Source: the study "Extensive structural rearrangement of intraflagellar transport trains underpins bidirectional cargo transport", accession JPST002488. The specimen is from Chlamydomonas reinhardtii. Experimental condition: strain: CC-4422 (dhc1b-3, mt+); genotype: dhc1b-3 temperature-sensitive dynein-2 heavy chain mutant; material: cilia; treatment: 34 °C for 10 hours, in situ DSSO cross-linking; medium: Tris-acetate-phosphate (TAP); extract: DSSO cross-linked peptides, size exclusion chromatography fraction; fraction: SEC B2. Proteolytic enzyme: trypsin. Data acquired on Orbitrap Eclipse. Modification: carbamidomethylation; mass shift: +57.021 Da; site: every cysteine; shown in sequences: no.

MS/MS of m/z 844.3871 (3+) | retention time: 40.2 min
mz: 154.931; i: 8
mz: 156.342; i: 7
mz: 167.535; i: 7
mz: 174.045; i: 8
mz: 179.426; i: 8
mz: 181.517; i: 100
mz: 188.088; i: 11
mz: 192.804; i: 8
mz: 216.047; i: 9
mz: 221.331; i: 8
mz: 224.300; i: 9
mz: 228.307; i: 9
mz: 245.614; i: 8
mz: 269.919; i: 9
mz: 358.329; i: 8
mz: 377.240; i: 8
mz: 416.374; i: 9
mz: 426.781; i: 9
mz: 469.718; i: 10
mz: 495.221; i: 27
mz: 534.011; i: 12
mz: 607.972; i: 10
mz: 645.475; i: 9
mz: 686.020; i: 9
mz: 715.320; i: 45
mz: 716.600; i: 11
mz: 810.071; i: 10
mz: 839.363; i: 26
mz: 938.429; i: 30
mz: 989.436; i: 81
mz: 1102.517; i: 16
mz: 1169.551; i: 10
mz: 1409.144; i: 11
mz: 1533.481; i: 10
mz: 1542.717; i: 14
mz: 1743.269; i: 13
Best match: HGCWQAVVVDNYLPCLADEER (prob. 60%)
Observed mass: 2530.139 Da
Fragment annotation: 989.44 is y8, 495.22 is y8 2+, 1102.52 is y9, 839.36 is b7, 938.43 is b8, 469.72 is b8 2+, 715.32 is b12 2+, 1542.72 is b13